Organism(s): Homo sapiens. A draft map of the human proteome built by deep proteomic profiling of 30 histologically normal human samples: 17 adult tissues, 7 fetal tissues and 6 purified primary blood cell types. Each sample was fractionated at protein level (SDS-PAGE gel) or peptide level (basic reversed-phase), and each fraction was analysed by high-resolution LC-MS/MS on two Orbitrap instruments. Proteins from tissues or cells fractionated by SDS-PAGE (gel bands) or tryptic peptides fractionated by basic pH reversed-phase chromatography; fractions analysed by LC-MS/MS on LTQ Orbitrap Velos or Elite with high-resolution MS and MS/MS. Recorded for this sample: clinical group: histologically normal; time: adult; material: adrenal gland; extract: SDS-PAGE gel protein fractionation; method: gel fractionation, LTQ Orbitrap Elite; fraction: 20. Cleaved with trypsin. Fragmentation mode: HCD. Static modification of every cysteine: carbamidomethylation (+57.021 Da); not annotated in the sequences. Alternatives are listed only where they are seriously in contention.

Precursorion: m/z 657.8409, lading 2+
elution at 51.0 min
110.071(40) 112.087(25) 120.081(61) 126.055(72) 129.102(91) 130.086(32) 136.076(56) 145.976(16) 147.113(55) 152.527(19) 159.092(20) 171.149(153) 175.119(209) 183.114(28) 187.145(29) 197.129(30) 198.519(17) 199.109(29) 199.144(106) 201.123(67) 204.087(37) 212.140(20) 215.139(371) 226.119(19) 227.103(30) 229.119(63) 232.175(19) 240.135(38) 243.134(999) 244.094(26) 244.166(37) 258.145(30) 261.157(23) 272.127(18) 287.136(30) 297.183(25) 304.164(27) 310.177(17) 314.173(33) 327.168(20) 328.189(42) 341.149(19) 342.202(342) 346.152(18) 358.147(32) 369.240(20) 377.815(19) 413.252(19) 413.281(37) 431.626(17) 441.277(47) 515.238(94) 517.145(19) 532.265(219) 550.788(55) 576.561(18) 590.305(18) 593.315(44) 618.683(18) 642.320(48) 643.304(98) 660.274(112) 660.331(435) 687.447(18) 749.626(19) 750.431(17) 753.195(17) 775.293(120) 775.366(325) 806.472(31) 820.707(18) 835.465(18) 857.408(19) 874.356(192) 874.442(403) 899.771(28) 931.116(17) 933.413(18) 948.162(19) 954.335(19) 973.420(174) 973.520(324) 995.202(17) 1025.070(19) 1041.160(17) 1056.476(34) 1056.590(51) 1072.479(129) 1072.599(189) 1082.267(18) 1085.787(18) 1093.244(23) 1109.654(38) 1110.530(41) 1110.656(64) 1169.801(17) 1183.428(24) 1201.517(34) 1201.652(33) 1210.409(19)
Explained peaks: y1 = 175.119, y2 = 304.164, y4 = 532.265, b2 = 243.134, b3 = 342.202, b4 = 441.277, y2-NH3 = 287.136, y4-NH3 = 515.238, a2 = 215.139, internal-EVV-H2O = 310.177, internal-VVD = 314.173, internal-EVV = 328.189, internal-DQP = 341.149, internal-PME = 358.147, R-NH3 immonium = 112.087
Plausible peptides:
* LEVVVDQPMER - 95%
Calculated monoisotopic mass: 1313.6649 Da
Explained intensity: 34%
Backbone bonds with an ion: 6 of 10
Source protein: Steroidogenic acute regulatory protein, mitochondrial (STAR, P49675)